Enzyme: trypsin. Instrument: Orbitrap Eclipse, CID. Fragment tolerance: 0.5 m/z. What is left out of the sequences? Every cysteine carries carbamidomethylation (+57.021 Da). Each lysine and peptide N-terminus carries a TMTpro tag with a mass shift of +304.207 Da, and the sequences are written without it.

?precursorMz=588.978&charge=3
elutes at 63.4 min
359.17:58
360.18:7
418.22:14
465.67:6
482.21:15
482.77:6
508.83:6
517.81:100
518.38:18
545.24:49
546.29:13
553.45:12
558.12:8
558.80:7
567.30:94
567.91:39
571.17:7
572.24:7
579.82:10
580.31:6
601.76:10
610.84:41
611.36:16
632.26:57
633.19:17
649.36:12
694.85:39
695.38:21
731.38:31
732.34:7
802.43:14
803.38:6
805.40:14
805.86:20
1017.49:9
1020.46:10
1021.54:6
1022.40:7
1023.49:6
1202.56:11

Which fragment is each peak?
y(3) +PSR 359.17
y(4) +W 545.24
y(5) +S 632.26
y(6) +V 731.38
y(7) +A 802.43
y(8)^2 +Q 465.67
b(4) 649.36
b(6)^2 +GE 418.22
b(7)^2 +Q 482.21
b(8)^2 +A 517.81
b(9)^2 +V 567.30
b(10)^2 +S 610.84
b(8)-17 1017.49
b(8)-18^2 508.83
b(10)-18 1202.56
b(10)-18^2 601.76
b(11)-18^2 694.85
y(3) isotope 360.18
y(4) isotope 546.29
y(5) isotope 633.19
y(6) isotope 732.34
y(7) isotope 803.38

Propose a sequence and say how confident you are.
SSGIGEQAVSWPSR [very strong]

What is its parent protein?
Organic hydroperoxide resistance protein (KY5_6875, A0A291QKA8), residues 26 to 39.